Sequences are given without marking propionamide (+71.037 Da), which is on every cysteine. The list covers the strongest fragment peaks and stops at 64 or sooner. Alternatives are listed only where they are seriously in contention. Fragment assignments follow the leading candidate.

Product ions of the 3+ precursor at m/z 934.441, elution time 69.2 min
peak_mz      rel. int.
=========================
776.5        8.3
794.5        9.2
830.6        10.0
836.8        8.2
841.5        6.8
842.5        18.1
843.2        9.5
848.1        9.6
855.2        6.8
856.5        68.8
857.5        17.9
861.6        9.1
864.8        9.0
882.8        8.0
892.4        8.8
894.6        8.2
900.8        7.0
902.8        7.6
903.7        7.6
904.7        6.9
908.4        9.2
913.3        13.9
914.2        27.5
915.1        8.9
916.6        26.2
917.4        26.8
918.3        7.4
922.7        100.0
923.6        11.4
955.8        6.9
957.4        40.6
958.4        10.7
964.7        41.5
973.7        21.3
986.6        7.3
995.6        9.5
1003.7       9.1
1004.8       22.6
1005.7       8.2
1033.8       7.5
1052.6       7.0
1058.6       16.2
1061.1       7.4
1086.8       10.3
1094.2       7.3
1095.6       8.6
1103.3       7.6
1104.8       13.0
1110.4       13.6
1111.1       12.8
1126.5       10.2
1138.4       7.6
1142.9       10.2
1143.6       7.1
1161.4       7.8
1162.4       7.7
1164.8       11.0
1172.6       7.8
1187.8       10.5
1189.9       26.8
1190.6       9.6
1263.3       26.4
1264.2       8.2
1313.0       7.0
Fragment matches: y8 (856.5), y10 (1058.6), y11 (1187.8), y15^2 (830.6), y16^2 (894.6), y18^2 (1004.8), y19^2 (1061.1), y20^2 (1104.8), b7 (794.5), b17^2 (973.7), b17-H2O^2 (964.7), b16^2 or y17^2 (922.7), y9 or b8 (957.4), y8 isotope (857.5)
Best match: LEMGYSLYGQDIDEETTPLEAGLEK
Probability: 90%
Chemical formula: C122H189N27O46S | Theoretical neutral mass: 2800.3001 Da | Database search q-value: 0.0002 | Stretches of unproven order: L1-Y5, Y8-G9, D11-E14, P18-K25

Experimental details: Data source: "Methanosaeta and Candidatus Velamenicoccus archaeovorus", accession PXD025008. The sample: run type: fraction series; organism: Methanosaeta and Candidatus Velamenicoccus archaeovorus (enrichment culture); material: cells; medium: methanogenic medium with limonene as carbon source; extract: 10 000 S pellet (10kS cells); fraction: gel slice 02. Enzyme: trypsin. Tandem mass spectra were obtained on LTQ Orbitrap Velos by means of CID fragmentation. Fragment tolerance: 0.5 m/z.